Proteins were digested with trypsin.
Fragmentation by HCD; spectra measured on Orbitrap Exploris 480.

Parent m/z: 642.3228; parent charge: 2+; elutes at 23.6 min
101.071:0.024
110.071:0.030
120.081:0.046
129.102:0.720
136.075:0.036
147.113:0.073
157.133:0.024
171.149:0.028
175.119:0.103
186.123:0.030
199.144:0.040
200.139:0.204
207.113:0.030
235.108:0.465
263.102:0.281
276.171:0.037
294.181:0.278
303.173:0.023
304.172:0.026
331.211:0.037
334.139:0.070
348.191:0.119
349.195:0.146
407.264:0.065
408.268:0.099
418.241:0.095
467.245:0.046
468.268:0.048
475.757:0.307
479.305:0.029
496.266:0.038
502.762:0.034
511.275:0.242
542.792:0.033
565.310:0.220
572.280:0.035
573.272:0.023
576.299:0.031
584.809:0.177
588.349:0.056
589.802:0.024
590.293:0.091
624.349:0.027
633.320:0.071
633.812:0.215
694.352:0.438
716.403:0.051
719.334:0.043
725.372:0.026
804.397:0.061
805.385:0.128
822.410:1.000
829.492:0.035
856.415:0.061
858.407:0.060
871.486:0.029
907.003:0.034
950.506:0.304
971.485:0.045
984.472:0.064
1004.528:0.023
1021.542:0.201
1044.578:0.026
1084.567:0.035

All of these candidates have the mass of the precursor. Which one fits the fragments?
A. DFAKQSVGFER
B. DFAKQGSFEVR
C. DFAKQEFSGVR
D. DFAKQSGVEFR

It's C: DFAKQEFSGVR.

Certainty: 99%
Marked peaks: immonium Q (101.071), immonium F (120.081), y1 (175.119), internal AK (200.139), a2 (235.108), b2 (263.102), y3 (331.211), b3 (334.139), y4 (418.241), y8-NH3++ (467.245), y8++ (475.757), y9-NH3++ (502.762), y9++ (511.275), y5 (565.310), b5-H2O (572.280), b5-NH3 (573.272), y10-NH3++ (576.299), y10++ (584.809), b5 (590.293), parent-H2O++ (633.320), parent-NH3++ (633.812), y6 (694.352), b6 (719.334), y7-H2O (804.397), y7-NH3 (805.385), y7 (822.410), y8 (950.506), y9 (1021.542)